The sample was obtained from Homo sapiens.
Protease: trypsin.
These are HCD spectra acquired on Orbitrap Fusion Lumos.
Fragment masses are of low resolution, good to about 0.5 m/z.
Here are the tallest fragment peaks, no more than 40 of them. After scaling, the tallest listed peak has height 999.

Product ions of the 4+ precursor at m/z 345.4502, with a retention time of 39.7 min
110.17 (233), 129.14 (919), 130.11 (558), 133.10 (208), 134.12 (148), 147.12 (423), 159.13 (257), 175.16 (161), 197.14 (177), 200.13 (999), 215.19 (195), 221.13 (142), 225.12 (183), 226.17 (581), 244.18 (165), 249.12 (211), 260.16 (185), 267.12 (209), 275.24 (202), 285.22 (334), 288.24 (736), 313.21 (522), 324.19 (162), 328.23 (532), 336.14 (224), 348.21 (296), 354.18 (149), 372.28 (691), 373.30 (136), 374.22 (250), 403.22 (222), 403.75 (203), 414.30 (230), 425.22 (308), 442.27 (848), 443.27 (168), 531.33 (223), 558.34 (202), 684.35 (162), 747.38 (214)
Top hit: [Carbamyl]-RLEIEHSVPKK, 85%
Elemental formula: C60H103N19O18
Theoretical neutral mass: 1377.7728 Da
Precursor error: -0.8 ppm
Explained intensity: 53%
From protein: Insulin-like growth factor 2 mRNA-binding protein 1 (IGF2BP1, Q9NZI8)
Protein positions: 67-77
Protein's organism: Homo sapiens
Measured neutral mass: 1377.772 Da
Order not shown by the fragments: I4-E5, S7-V8
Annotation:
Imm-H 110.17
y1-H2O+ 129.14
y1+ 147.12
b1+ 200.13
y2+ 275.24
a2+ 285.22
b2+ 313.21
y6++ 348.21
y3+ 372.28
y3+ isotope 373.30
y7-H2O++ 403.75
a3+ 414.30
b3-NH3+ 425.22
b3+ 442.27
b3+ isotope 443.27
y5+ 558.34
b5+ 684.35